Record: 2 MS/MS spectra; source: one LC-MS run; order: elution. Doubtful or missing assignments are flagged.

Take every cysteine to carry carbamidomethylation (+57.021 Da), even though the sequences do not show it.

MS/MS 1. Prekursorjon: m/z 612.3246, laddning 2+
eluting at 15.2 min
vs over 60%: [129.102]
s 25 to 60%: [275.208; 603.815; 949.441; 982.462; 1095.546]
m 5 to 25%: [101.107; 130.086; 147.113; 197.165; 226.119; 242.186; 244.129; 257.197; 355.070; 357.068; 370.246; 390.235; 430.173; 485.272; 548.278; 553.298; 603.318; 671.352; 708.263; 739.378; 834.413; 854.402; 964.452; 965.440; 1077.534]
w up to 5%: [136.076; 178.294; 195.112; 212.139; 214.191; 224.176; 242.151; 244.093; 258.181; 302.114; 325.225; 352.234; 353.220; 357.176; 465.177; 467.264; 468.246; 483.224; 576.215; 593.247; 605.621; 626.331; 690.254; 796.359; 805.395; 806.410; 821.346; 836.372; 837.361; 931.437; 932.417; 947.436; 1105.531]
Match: QIKM[+15.9949]PGYDKK (70%)
Observed mass: 1222.635 Da
Marked peaks: y1 at 147.113; y2 at 275.208; y3 at 390.235; y4 at 553.298; y7 at 854.402; b2 at 242.151; b3 at 370.246; b6 at 671.352; b7 at 834.413; b8 at 949.441; b9 at 1077.534; y1-H2O at 129.102; y1-NH3 at 130.086; y2-H2O at 257.197; y2-NH3 at 258.181; b3-H2O at 352.234; b3-NH3 at 353.220; b8-H2O at 931.437; b8-NH3 at 932.417; precursor-H2O(2+) at 603.318; precursor-NH3(2+) at 603.815; int. IK-CO at 214.191; int. IK at 242.186; int. DK at 244.129; int. M[+15.9949]PG at 302.114; int. M[+15.9949]PGY at 465.177; imm(K) at 101.107; imm(Y) at 136.076

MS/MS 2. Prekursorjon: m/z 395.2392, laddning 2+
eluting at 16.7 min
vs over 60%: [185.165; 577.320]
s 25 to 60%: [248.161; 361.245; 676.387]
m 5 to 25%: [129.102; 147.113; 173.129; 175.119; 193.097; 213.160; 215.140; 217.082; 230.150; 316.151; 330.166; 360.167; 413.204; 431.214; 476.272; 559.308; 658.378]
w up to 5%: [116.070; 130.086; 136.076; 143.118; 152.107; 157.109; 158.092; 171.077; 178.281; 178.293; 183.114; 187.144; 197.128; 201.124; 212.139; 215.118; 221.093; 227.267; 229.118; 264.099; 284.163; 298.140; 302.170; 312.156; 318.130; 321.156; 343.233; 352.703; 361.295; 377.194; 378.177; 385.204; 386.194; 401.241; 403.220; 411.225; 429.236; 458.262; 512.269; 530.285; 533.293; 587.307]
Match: LVTDLTK (95%)
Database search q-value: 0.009
Observed mass: 788.464 Da
Marked peaks: y1 at 147.113; y2 at 248.161; y3 at 361.245; y4 at 476.272; y5 at 577.320; y6 at 676.387; b2 at 213.160; b4 at 429.236; y1-H2O at 129.102; y1-NH3 at 130.086; y2-H2O at 230.150; y3-H2O at 343.233; y4-H2O at 458.262; y5-H2O at 559.308; y6-H2O at 658.378; b4-H2O at 411.225; a2 at 185.165; a4 at 401.241; int. VT-CO at 173.129; int. VT-H2O at 183.114; int. LT-CO at 187.144; int. LT-H2O at 197.128; int. VT at 201.124; int. LT at 215.140; int. TD at 217.082; int. DL at 229.118; int. VTD-H2O at 298.140; int. TDL-H2O at 312.156; int. VTD at 316.151; int. TDL at 330.166; int. TDLT at 431.214

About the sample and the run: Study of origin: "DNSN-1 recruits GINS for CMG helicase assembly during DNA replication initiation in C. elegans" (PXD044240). Taxon: Caenorhabditis elegans. Recorded for this sample: material: embryo extract; extract: immunoprecipitation of GFP- or TAP-tagged protein. The sample was digested using trypsin. Spectrometer: Q Exactive.